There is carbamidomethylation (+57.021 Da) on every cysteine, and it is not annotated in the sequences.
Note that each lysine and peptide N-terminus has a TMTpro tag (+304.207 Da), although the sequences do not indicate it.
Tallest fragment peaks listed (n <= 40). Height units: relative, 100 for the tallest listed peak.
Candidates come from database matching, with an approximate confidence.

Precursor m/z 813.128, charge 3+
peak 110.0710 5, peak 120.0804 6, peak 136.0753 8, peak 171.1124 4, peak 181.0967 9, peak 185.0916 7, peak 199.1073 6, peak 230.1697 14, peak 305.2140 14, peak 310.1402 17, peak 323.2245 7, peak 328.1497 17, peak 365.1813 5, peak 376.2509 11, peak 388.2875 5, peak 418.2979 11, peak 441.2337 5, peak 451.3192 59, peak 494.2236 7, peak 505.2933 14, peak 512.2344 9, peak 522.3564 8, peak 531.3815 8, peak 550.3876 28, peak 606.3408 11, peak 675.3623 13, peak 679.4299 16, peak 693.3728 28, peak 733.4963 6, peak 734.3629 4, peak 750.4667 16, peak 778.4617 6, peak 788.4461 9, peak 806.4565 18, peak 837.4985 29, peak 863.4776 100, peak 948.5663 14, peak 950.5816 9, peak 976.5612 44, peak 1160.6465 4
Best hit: AETSLGIPSPTEISAEVK [99%]
Mods: only the fixed ones | Chemical formula: C95[13C]14H183N21[15N]4O36 | Intensity explained: 85% | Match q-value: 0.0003 | From protein: Protein FAM114A2 (Fam114a2, Q8VE88) | Position in protein: 111-128 | Species: Mus musculus | Precursor neutral mass: 2436.362 Da
What each peak is:
peak 110.0710 5 "n/a", peak 120.0804 6 "n/a", peak 136.0753 8 "n/a", peak 171.1124 4 "internal LG", peak 181.0967 9 "internal PT-H2O", peak 185.0916 7 "internal PS", peak 199.1073 6 "internal PT", peak 230.1697 14 "n/a", peak 305.2140 14 "intact tag", peak 310.1402 17 "internal PTE-H2O", peak 323.2245 7 "n/a", peak 328.1497 17 "internal PTE", peak 365.1813 5 "n/a", peak 376.2509 11 "b(1)", peak 388.2875 5 "n/a", peak 418.2979 11 "n/a", peak 441.2337 5 "internal PTEI", peak 451.3192 59 "y(1)", peak 494.2236 7 "n/a", peak 505.2933 14 "b(2)", peak 512.2344 9 "internal PSPTE", peak 522.3564 8 "n/a", peak 531.3815 8 "n/a", peak 550.3876 28 "y(2)", peak 606.3408 11 "b(3)", peak 675.3623 13 "b(4)-H2O", peak 679.4299 16 "y(3)", peak 693.3728 28 "b(4)", peak 733.4963 6 "n/a", peak 734.3629 4 "n/a", peak 750.4667 16 "y(4)", peak 778.4617 6 "a(5)", peak 788.4461 9 "b(5)-H2O", peak 806.4565 18 "b(5)", peak 837.4985 29 "y(5)", peak 863.4776 100 "b(6)", peak 948.5663 14 "a(7)", peak 950.5816 9 "y(6)", peak 976.5612 44 "b(7)", peak 1160.6465 4 "b(9)"

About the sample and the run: Sample from Mus musculus. Experimental condition: material: chondrocytes; extract: total protein (unenriched); fraction: 01. The proteins were cleaved with trypsin. The mass spectrometer was Orbitrap Fusion Lumos.